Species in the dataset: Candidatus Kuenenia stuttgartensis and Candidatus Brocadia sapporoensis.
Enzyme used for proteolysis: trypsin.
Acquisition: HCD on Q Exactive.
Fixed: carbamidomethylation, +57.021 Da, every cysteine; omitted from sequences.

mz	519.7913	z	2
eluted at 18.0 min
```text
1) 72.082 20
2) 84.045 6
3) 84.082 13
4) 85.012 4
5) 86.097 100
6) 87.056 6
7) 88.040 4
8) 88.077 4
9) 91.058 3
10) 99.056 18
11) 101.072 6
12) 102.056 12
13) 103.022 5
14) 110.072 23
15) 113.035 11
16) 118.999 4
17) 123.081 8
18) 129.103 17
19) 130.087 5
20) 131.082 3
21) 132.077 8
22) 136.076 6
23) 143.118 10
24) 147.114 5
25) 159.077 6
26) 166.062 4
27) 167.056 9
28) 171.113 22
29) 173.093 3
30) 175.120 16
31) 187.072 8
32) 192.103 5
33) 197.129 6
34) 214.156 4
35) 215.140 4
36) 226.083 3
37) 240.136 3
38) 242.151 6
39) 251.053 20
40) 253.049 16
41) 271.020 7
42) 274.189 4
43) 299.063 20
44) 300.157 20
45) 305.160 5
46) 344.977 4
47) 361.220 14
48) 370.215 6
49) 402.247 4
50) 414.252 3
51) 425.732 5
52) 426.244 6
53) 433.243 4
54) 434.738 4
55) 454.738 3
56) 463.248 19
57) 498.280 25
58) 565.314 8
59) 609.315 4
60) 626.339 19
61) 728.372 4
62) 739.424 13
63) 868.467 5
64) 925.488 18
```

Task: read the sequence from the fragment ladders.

The 2+ precursor ion, m/z 519.7913, has neutral mass 1037.568 Da.

For the y series, read from the C-terminus and start from water plus a proton (19.018):
y1 175.120: +156.102 = R
y2 274.189: +99.069 = V
y3 361.220: +87.031 = S
y4 498.280: +137.060 = H
y5 626.339: +128.059 = Q
y6 739.424: +113.085 = L/I
y7 868.467: +129.043 = E
y8 925.488: +57.021 = G
From the final y ion to the whole peptide (MH+): 113.09 = L/I

b ladder, starting at 1.007 for a proton, read from the N-terminus:
b2 171.113: +170.106 = possibly A + V, or G + L/I (order not shown)
b3 300.157: +129.044 = E

The peptide comes out as IGELQHSVR, calculated mass 1037.562 Da. The mass differences alone cannot distinguish L from I.

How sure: 0.99
Interpreted peaks:
| m/z | ion |
|---|---|
| 86.097 | imm(L/I) |
| 498.280 | y4 |
| 110.072 | imm(H) |
| 171.113 | b2 |
| 300.157 | b3 |
| 72.082 | imm(V) |
| 626.339 | y5 |
| 463.248 | y8²⁺ |
| 925.488 | y8 |
| 175.120 | y1 |
| 361.220 | y3 |
| 739.424 | y6 |
| 102.056 | imm(E) |
| 143.118 | a2 |
| 187.072 | internal GE |
| 84.045 | imm(E-H2O) |
| 101.072 | imm(Q) |
| 159.077 | internal GE-CO |
| 370.215 | y6²⁺ |
| 242.151 | internal LQ |
| 868.467 | y7 |
| 305.160 | y5-NH3²⁺ |
| 425.732 | y7-H2O²⁺ |
| 609.315 | y5-NH3 |
| 274.189 | y2 |
| 214.156 | internal LQ-CO |
| 434.738 | y7²⁺ |
| 454.738 | y8-NH3²⁺ |